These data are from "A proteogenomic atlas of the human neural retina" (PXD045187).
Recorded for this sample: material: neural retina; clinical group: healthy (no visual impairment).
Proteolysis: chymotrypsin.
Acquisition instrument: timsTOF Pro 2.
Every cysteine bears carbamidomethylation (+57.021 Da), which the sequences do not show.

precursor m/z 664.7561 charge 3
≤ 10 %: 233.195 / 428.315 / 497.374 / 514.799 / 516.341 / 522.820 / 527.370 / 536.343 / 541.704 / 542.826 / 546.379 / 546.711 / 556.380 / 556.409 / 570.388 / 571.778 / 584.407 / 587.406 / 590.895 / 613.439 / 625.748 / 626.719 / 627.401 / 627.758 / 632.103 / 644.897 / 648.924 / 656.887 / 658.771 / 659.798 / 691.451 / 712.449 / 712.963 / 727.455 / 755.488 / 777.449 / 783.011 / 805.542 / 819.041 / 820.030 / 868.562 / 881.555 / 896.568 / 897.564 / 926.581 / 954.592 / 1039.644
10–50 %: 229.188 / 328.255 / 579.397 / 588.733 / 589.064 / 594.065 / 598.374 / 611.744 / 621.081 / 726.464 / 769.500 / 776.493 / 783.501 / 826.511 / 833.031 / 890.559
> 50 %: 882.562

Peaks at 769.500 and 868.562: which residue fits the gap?
It works out to 99.062, which fits valine (V) (residue mass 99.068).

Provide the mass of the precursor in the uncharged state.
Result 1991.246 Da; calc: (m/z − 1.00728) × 3.

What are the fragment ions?
727.455: y7
826.511: y8
954.592: y9
783.011: y16^2
890.559: y18^2
556.380: b5
769.500: b8
868.562: b9
783.501: b16^2
833.031: b17^2
882.562: b18^2
881.555: y18-H2O^2
658.771: prec-H2O^3

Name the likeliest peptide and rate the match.
1. VIKSKGGVVGIKVDKGVVPL - 0.99

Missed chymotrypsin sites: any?
Count: 0.

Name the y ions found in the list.
y7, y8, y9, y16 and y18.